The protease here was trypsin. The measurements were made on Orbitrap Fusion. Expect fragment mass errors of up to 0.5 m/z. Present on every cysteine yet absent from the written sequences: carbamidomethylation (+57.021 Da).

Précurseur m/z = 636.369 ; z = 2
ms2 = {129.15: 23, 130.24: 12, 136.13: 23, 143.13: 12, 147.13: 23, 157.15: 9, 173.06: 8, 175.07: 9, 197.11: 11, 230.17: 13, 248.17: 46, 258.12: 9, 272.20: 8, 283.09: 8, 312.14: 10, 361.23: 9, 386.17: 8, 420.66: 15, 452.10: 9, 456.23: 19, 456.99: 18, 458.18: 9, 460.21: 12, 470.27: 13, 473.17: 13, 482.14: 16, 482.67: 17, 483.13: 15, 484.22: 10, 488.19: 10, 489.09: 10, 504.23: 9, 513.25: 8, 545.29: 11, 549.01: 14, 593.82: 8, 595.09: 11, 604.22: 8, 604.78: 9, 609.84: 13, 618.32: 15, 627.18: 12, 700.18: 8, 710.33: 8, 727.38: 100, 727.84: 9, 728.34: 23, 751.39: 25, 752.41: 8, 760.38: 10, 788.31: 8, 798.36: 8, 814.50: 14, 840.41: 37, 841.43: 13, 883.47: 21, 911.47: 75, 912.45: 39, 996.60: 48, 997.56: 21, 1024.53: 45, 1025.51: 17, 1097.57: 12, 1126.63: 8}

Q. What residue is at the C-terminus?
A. Lysine [K].

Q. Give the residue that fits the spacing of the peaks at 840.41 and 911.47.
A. Difference 71.06, in line with alanine (A) (residue mass 71.04).

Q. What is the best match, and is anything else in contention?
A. GRLEVGDIAITK
Conf.: very high, 99%
Could also be: none in contention

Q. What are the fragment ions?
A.
147.13,y1+
248.17,y2+
361.23,y3+
545.29,y5+
456.23,b4+
727.38,b7+
840.41,b8+
911.47,b9+
1024.53,b10+
513.25,b10++
129.15,y1-H2O+
230.17,y2-H2O+
197.11,b2-NH3+
710.33,b7-NH3+
883.47,a9+
996.60,a10+
1097.57,a11+
841.43,b8+ 13C
912.45,b9+ 13C
1025.51,b10+ 13C

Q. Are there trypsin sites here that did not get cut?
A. n = 1; after R2.

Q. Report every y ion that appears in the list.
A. y1, y2, y3 and y5.

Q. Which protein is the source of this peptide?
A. RNA-binding S4 (Tery_4198, Q10X22), residues 236 to 247.

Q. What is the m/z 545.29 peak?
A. The peak at m/z 545.29 is y5+: the last 5 residues (IAITK), charge 1+.